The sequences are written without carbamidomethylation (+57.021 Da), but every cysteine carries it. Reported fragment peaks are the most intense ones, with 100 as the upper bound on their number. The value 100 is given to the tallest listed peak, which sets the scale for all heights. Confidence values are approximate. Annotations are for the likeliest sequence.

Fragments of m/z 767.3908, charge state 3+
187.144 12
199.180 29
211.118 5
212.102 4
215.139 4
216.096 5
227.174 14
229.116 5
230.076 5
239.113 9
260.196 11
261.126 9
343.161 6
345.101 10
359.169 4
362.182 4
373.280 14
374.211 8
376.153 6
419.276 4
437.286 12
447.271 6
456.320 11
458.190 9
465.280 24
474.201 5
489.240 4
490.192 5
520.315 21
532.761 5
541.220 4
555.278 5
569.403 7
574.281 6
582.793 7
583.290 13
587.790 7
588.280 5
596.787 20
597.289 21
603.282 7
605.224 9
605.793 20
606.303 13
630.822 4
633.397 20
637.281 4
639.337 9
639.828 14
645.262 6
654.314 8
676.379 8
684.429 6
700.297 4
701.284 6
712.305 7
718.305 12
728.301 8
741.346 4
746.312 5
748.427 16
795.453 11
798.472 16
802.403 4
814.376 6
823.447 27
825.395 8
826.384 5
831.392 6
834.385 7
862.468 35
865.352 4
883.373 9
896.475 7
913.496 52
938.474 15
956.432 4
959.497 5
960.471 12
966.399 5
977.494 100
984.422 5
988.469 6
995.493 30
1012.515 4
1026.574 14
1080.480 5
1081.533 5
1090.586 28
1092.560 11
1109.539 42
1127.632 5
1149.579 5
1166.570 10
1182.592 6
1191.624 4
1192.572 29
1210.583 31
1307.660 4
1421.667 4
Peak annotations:
260.196 → y2+ +IK
373.280 → y3+ +L
187.144 → y3++
520.315 → y4+ +M[+15.9949]
633.397 → y5+ +I
748.427 → y6+ +D
862.468 → y7+ +N
977.494 → y8+ +D
1090.586 → y9+ +L
1191.624 → y10+ +T
227.174 → b2+ +II
465.280 → b4+ +TH
676.379 → b6+ +PN
823.447 → b7+ +F
456.320 → y4-CH4SO+
569.403 → y5-CH4SO+
684.429 → y6-CH4SO+
798.472 → y7-CH4SO+
913.496 → y8-CH4SO+
960.471 → y8-NH3+
1026.574 → y9-CH4SO+
1127.632 → y10-CH4SO+
447.271 → b4-H2O+
489.240 → b9-NH3++
1192.572 → b11-NH3+
596.787 → b11-NH3++
199.180 → a2+
437.286 → a4+
795.453 → a7+
343.161 → LDN internal
345.101 → DND internal
359.169 → PNF internal
374.211 → IM[+15.9949]L internal
376.153 → DIM[+15.9949] internal
458.190 → LDND internal
490.192 → NDIM[+15.9949] internal
597.289 → b11-NH3++ iso1
Peptide call: IITHPNFNGNTLDNDIM[+15.9949]LIK at M+1 - fairly confident
Mods: oxidation on M17
Formula: C101H163N27O32S
Backbone bonds with an ion: 13 of 19
Measured neutral mass: 2299.151 Da (M+1 peak)

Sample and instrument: Peptides were produced with trypsin as the protease. Data were collected on Q Exactive.